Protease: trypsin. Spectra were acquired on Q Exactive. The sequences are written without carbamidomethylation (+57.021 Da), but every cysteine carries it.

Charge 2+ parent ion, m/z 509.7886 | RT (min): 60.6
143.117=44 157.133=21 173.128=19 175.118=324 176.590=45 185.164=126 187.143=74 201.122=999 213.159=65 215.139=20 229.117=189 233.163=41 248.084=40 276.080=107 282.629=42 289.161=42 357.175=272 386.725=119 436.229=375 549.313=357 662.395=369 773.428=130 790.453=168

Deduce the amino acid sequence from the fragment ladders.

The precursor sits at m/z 509.7886 with charge 2+, so the neutral mass is 1017.563 Da.

y series | from C-terminus | start H2O + H+ (19.018):
y1 175.118: +156.100 = R
y2 289.161: +114.043 = N
y3 436.229: +147.068 = F
y4 549.313: +113.084 = L/I
y5 662.395: +113.082 = L/I
y6 790.453: +128.058 = Q
Beyond the last y ion, up to the whole peptide (MH+): 228.12 = a mass that would fit D + L/I, or E + V

We read the b series from the N-terminus, starting from a proton (1.007):
b2 229.117: +228.110 = a mass that would fit D + L/I, or E + V, or M + P
b3 357.175: +128.058 = Q

These steps get as far as {228.110}QLLFNR, leaving the gaps open. Leu and Ile weigh the same, so both are written L.

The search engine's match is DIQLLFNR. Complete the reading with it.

228.110 Da is DI, whose residues add up to 228.111.
The peptide's calculated mass is 1017.561 Da.

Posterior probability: 0.99
Marked peaks:
a2	201.12
y3	436.23
y5	662.40
y4	549.31
y1	175.12
b3	357.18
b2	229.12
y6	790.45
y6-NH3	773.43
y2	289.16